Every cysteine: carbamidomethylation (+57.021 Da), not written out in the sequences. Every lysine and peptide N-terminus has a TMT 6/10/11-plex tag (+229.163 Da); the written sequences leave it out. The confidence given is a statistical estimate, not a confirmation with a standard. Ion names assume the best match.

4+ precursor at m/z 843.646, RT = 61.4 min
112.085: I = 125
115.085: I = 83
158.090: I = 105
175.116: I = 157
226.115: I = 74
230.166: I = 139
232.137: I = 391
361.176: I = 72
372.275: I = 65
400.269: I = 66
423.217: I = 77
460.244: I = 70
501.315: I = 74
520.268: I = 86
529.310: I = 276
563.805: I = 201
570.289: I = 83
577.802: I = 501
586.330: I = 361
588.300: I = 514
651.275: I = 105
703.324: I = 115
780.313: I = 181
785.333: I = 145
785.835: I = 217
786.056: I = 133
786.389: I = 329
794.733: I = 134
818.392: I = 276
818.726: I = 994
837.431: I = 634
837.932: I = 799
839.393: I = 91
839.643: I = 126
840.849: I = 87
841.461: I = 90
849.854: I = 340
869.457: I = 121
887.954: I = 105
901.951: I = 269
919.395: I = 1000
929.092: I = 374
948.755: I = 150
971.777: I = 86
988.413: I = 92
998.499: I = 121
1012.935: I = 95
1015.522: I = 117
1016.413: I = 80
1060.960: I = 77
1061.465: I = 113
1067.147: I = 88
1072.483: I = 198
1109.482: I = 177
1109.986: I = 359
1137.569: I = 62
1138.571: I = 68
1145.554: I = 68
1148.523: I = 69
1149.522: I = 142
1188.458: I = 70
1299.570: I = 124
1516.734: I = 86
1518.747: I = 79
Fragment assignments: 175.116 -> y(1) | 232.137 -> y(2) | 361.176 -> y(3) | 460.244 -> y(4) | 588.300 -> y(5) | 703.324 -> y(6) | 919.395 -> y(8) | 1016.413 -> y(9) | 1188.458 -> y(11) | 785.333 -> y(14)(2+) | 849.854 -> y(15)(2+) | 1060.960 -> y(19)(2+) | 1109.482 -> y(20)(2+) | 400.269 -> b(2) | 529.310 -> b(3) | 586.330 -> b(4) | 869.457 -> b(6) | 998.499 -> b(7) | 577.802 -> b(8)(2+) | 837.431 -> b(13)(2+) | 901.951 -> b(14)(2+) | 786.056 -> b(19)(3+) | 818.392 -> b(20)(3+) | 158.090 -> y(1)-NH3 | 570.289 -> y(5)-H2O | 840.849 -> y(15)-H2O(2+) | 1137.569 -> b(8)-NH3 | 372.275 -> a(2) | 501.315 -> a(3) | 841.461 -> a(6) | 839.393 -> precursor-NH3(4+) | 226.115 -> int PQ | 423.217 -> int PPLD | 520.268 -> int PPPLD | 651.275 -> int PQRDGN[Ammonia-loss] | 112.085 -> imm R-NH3 | 230.166 -> tag ion | 785.835 -> y(14)(2+) iso1 | 786.389 -> b(19)(3+) iso1 | 837.932 -> b(13)(2+) iso1 | 839.643 -> precursor-NH3(4+) iso1 | 1061.465 -> y(19)(2+) iso1 | 1109.986 -> y(20)(2+) iso1 | 1138.571 -> b(8)-NH3 iso1
Possible peptides:
1. GLEGPWERPPPLDEPQRDGN[Ammonia-loss]SEDQVEGR, probability 80%
2. GLEGPWERPPPLDEPQ[Ammonia-loss]RDGNSEDQVEGR, probability 5%
Positional isomers that this scan does not fully resolve.
Protein's organism: Mus musculus

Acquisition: Species of origin: Mus musculus. The protease here was trypsin. The spectra come from Orbitrap Exploris 240, and fragmentation was by HCD.